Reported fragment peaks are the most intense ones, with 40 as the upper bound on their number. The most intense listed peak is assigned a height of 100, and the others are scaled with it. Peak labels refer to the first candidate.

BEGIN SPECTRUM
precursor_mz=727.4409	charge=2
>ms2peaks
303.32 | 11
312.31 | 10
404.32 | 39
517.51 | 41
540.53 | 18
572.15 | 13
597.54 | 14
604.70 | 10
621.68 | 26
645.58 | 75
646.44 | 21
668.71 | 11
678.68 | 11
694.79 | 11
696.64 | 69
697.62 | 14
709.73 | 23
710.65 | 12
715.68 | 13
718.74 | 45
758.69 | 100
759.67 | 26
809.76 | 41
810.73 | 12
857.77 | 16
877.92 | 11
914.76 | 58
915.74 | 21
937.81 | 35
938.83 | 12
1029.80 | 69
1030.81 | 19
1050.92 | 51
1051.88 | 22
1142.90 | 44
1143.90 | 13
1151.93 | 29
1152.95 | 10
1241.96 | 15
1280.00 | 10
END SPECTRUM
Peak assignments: 758.69: y6, 645.58: y5, 696.64: b7, 1029.80: y9, 914.76: y8, 1050.92: b10, 718.74: prec-H2O²⁺, 1142.90: y10, 809.76: b8, 517.51: y4, 404.32: y3, 937.81: b9, 1151.93: b11, 759.67: y6+i, 621.68: y11²⁺, 1051.88: b10+i, 915.74: y8+i, 646.44: y5+i, 1030.81: y9+i, 540.53: b5, 857.77: y7, 1241.96: y11, 697.62: b7+i, 597.54: b6, 1143.90: y10+i, 572.15: y10²⁺, 810.73: b8+i, 938.83: b9+i, 303.32: y2, 1280.00: b12, 1152.95: b11+i, 312.31: b3
Peptide matches:
  VLVLDGVIQLTQR | 99%
Chemical formula: C65H116N18O19 | Mass error: +0.6 ppm | Explained intensity: 91% | Measured neutral mass: 1452.867 Da | Order taken from the database: V1-L2

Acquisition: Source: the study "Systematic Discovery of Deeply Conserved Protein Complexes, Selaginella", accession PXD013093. The sample material stems from Selaginella moellendorffii. Recorded for this sample: run type: fraction series; material: green tissue; extract: native protein extract, size exclusion chromatography; fraction: SEC fraction 23. enzyme=trypsin. Measurements were performed with Orbitrap Fusion Lumos as the instrument. Expect fragment mass errors of up to 0.5 m/z.